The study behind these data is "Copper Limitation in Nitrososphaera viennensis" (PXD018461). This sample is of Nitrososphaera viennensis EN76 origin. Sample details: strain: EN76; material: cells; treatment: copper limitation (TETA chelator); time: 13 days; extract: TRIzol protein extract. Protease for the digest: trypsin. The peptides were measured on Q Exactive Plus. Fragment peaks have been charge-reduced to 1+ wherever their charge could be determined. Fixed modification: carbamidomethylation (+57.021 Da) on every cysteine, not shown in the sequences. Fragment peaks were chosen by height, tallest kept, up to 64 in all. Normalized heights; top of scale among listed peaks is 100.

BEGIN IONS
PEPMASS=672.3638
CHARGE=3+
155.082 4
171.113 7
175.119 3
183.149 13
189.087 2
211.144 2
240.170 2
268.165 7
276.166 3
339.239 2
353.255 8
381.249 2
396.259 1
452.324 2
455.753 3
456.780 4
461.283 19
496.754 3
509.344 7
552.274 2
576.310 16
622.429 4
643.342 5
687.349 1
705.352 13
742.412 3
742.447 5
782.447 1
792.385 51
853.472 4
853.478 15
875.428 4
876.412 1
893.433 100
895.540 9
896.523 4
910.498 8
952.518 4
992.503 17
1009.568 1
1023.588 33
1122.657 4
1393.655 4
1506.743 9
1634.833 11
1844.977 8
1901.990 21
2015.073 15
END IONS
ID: IGPIKLGSEQVTSEDGKTR
Match confidence: confident, 99%
Formula: C85H147N25O31
Calculated monoisotopic mass: 2014.0695 Da
Explained intensity: 86%
Backbone bonds with an ion: 14 of 18
Protein: DNA/RNA-binding protein Alba (albA, A0A060HMU9)
Location: 71-89
Species: Nitrososphaera viennensis
Measured neutral mass: 2014.070 Da
Identified fragments:
155.082 → GP internal
171.113 → b2
175.119 → y1
183.149 → PI-CO internal
189.087 → TS internal
211.144 → PI internal
240.170 → a3
268.165 → b3
276.166 → y2
339.239 → PIK internal
353.255 → a4
381.249 → b4
396.259 → GPIK internal
452.324 → PIKL internal
461.283 → y4
496.754 → y9^2
509.344 → b5
552.274 → y10-NH3^2
576.310 → y5
622.429 → b6
705.352 → y6
792.385 → y7
875.428 → y8-H2O
876.412 → y8-NH3
893.433 → y8
992.503 → y9
1023.588 → b10
1122.657 → b11
1393.655 → y13
1506.743 → y14
1634.833 → y15
1844.977 → y17
1901.990 → y18
2015.073 → parent